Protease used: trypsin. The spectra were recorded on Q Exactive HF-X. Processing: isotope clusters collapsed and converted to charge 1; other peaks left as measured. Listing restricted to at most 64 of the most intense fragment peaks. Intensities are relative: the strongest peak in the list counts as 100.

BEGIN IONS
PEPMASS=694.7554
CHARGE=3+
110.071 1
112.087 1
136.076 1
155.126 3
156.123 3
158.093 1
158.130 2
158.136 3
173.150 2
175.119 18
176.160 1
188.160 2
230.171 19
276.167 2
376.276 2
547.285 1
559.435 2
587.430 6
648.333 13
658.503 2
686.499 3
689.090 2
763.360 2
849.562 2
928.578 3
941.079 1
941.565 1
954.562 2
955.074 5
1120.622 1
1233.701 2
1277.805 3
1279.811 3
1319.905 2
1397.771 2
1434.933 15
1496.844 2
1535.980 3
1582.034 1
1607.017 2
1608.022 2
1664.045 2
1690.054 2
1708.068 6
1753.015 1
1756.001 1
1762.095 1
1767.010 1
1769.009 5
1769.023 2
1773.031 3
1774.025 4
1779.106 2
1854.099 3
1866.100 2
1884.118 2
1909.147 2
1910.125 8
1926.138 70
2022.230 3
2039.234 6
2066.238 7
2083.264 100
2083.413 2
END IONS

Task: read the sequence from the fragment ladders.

Precursor: m/z 694.7554; charge: 3+; neutral mass: 2081.244 Da.

Reading the y ions from the C-terminus, with water plus a proton (19.018) as the start:
y1 175.119: +156.101 = R
y ion 547.285: +372.166 = possibly W + W
y ion 648.333: +101.048 = T
y ion 763.360: +115.027 = D
y ion 1120.622: +357.262 = K(+229.16)
y ion 1233.701: +113.079 = L/I
Going from the last y ion to the whole peptide (MH+): 848.55 = an open gap

The b ladder begins at 1.007 (a proton) and is read from the N-terminus:
b1 587.430: +586.423 = K(+229.16) with the terminal +229.16
b2 686.499: +99.069 = V
b3 849.562: +163.063 = Y
b5 1319.905: +470.343 = tentatively K(+229.16) + L/I, order unknown
b6 1434.933: +115.028 = D
b7 1535.980: +101.047 = T
b8 1607.017: +71.037 = A
b9 1708.068: +101.051 = T
b10 1779.106: +71.038 = A
From: last b ion; to: whole peptide (MH+ - H2O); difference: 285.14 = tentatively E + R, or V + W, order unknown

Joining the ladders at b 1779.106 and y 175.119: 129.03 = E

Record: peptide [TMT6plex]-K[TMT6plex]VYLK[TMT6plex]DTATAER, matched; mass 2081.245 Da, calculated. The steps do not tell L from I, so the letters chosen there are not shown by the ladders.

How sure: 99%
Ions assigned: y_1 175.119, y_5 547.285, y_6 648.333, y_7 763.360, y_8 1120.622, y_9 1233.701, b_1 587.430, b_2 686.499, b_3 849.562, b_5 1319.905, b_6 1434.933, b_7 1535.980, b_8 1607.017, b_9 1708.068, b_10 1779.106, y_1-NH3 158.093, b_9-H2O 1690.054, a_1 559.435, a_2 658.503, imm R-NH3 112.087, imm Y 136.076, tag ion 230.171, b_8 isotope 1608.022